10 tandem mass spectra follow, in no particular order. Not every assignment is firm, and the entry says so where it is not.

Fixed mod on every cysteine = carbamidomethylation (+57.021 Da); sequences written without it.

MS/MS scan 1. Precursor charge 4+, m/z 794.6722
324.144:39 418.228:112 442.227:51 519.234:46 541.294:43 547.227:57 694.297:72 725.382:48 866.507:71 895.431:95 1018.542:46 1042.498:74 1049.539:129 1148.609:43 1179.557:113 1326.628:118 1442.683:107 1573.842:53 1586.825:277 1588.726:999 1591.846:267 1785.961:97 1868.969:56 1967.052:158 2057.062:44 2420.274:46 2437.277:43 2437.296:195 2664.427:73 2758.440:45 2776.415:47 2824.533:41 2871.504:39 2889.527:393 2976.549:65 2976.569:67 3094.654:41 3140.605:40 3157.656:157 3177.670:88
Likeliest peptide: QASPQNLGSSGLLHPQM(ox)SPLLHSLVGQHIL
Confidence: tentative, 60%
Matched peaks: 866.507: y8; 1785.961: y16; 2420.274: y23-NH3; 2437.296: y23; 2664.427: y25; 2776.415: b27-H2O; 2871.504: y27-H2O; 2889.527: y27; 2976.569: y28

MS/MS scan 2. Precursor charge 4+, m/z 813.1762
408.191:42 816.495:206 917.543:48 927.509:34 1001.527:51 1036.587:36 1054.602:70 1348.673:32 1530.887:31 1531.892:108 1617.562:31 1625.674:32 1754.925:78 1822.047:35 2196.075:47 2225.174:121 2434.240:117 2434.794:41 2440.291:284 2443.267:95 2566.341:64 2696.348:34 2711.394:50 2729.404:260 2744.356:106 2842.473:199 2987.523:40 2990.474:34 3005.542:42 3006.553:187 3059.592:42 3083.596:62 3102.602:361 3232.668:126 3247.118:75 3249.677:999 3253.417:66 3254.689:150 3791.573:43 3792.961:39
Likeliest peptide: FPYLYNNLPHHVHLTWYHTPNVVFIK
Confidence: firm, 99%
Matched peaks: 408.191: b3; 816.495: y7; 917.543: y8; 927.509: y15²⁺; 1036.587: y9-H2O; 1054.602: y9; 1754.925: y14; 2196.075: b17; 2225.174: y18; 2566.341: y21; 2711.394: y22-H2O; 2729.404: y22; 2744.356: b22; 2842.473: y23; 2987.523: y24-H2O; 2990.474: b24; 3005.542: y24; 3102.602: y25; 3249.677: prec

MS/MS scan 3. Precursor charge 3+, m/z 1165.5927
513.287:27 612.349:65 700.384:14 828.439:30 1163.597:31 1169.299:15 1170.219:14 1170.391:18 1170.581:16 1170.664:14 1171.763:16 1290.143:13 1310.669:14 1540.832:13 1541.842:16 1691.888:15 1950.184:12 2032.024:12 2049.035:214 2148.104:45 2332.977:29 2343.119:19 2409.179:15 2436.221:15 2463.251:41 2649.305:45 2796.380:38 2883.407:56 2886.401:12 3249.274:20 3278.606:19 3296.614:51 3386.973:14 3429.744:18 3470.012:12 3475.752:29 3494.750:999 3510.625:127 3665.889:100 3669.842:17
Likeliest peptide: VVQWVSFADSDIVPPASTWVFPTLGIM(ox)HHNK
Confidence: good, 85%
Matched peaks: 513.287: b4; 612.349: b5; 828.439: b7-H2O; 1163.597: y10; 1310.669: y11; 2032.024: y18-NH3; 2049.035: y18; 2148.104: y19; 2463.251: y22; 2649.305: y24; 2796.380: y25; 2883.407: y26; 3278.606: y29-H2O; 3296.614: y29; 3494.750: prec

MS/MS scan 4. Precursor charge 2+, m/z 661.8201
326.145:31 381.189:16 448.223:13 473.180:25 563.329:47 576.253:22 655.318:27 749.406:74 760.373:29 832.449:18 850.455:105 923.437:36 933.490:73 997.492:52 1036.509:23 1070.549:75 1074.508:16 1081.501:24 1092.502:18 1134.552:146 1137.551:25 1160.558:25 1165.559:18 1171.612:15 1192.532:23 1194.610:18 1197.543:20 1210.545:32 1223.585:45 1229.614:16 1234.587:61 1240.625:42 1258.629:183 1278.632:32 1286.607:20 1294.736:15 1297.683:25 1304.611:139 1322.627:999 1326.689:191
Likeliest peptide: STHM(ox)TWGALFR
Confidence: firm, 99%
Matched peaks: 326.145: b3; 473.180: b4; 563.329: y5; 749.406: y6; 832.449: y7-H2O; 850.455: y7; 933.490: y8-CH4SO; 997.492: y8; 1070.549: y9-CH4SO; 1134.552: y9; 1322.627: prec

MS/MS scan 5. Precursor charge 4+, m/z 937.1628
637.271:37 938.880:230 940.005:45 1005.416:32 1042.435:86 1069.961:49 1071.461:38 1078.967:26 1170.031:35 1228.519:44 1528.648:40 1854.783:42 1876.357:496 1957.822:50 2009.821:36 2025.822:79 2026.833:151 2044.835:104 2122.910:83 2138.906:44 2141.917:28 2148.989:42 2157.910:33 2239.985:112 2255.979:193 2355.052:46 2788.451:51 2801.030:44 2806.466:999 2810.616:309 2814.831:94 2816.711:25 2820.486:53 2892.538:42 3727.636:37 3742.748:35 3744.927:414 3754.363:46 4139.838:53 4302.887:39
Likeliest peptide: M(ox)YFLTAHHCGM(diox)GTASTAASIVVYWNYQNSTCR
Confidence: speculative, 30%
Matched peaks: 637.271: y5; 1042.435: y8; 1069.961: b20-H2O²⁺; 1078.967: b20²⁺; 1228.519: y9; 1528.648: y27-H2O²⁺; 2025.822: b19-H2O; 2026.833: b19-H2O isotope; 2138.906: b20-H2O; 2255.979: b21; 2355.052: b22

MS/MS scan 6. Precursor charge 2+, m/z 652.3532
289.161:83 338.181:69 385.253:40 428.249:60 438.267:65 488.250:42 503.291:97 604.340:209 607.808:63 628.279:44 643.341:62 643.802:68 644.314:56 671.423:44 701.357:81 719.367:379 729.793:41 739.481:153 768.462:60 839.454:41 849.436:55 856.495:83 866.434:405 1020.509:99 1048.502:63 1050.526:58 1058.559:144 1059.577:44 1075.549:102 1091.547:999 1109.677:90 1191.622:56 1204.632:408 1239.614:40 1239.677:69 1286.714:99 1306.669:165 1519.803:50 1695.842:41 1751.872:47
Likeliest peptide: VLAT(-h2o)AFDTTLGGR
Confidence: good, 85%
Matched peaks: 289.161: y3; 438.267: b5; 503.291: y5; 604.340: y6; 643.341: prec-H2O²⁺; 701.357: y7-H2O; 719.367: y7; 866.434: y8; 1020.509: y10; 1091.547: y11; 1204.632: y12

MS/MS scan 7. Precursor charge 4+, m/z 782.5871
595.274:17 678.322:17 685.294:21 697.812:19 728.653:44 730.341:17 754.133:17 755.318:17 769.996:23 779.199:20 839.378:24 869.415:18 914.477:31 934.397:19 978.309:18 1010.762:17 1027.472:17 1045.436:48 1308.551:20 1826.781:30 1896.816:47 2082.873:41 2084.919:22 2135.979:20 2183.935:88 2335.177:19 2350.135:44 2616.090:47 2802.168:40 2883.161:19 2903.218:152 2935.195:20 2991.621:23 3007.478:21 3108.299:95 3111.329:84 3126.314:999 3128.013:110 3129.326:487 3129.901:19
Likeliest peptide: PQTWGDCVTWACHHWHTQYCNNIR
Confidence: good, 85%
Matched peaks: 685.294: b6; 728.653: y16³⁺; 839.378: y6; 934.397: y21³⁺; 1010.762: y23³⁺; 1045.436: b9; 1896.816: y14; 2082.873: y15; 2183.935: y16; 2935.195: b23-H2O

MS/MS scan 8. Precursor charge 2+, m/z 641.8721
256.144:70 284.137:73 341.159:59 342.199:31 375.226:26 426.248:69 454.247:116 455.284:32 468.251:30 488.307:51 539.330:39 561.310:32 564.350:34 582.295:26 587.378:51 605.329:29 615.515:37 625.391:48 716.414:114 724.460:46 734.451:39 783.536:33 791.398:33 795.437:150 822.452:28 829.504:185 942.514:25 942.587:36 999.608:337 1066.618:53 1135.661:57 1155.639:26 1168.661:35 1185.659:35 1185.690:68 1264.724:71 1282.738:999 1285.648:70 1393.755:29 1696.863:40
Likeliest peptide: PWGLLEVLVEK
Confidence: firm, 99%
Matched peaks: 256.144: a2; 284.137: b2; 341.159: b3; 375.226: y3; 426.248: a4; 454.247: b4; 455.284: int LLEV; 488.307: y4; 587.378: y5; 716.414: y6; 795.437: b7; 829.504: y7; 942.587: y8; 999.608: y9; 1168.661: y10-NH3; 1185.690: y10; 1282.738: prec

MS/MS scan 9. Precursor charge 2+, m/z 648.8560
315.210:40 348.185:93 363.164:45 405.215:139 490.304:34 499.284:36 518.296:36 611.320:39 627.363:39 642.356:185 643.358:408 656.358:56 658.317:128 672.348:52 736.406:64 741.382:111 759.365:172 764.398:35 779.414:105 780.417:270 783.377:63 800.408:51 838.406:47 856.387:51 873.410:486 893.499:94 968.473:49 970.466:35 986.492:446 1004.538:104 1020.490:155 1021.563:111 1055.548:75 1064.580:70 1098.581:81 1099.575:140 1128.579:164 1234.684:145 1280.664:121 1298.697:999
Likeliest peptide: YLQIHPQELR
Confidence: tentative, 40%
Matched peaks: 405.215: b3; 490.304: a4; 518.296: b4; 642.356: y5; 779.414: y6

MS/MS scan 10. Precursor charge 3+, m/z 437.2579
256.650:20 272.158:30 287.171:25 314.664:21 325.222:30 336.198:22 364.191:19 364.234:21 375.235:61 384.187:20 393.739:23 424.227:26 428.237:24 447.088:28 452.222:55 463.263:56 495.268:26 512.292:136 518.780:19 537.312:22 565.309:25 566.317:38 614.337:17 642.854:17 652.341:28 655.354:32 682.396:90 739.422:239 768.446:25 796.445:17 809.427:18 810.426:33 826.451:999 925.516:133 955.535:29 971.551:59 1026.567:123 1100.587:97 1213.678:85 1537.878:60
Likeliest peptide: LGITVSGGIHISR
Confidence: firm, 99%
Matched peaks: 256.650: y4²⁺; 272.158: int GIT; 364.234: int IHI; 375.235: y3; 463.263: y9²⁺; 495.268: y4-NH3; 512.292: y4; 682.396: y6; 739.422: y7; 809.427: y8-NH3; 826.451: y8; 925.516: y9; 1026.567: y10

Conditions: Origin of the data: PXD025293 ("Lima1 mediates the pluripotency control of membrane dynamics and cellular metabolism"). Sample source (organism): Mus musculus. The protease used was trypsin. MS instrument: timsTOF Pro. Processing: isotope clusters collapsed and converted to charge 1; other peaks left as measured.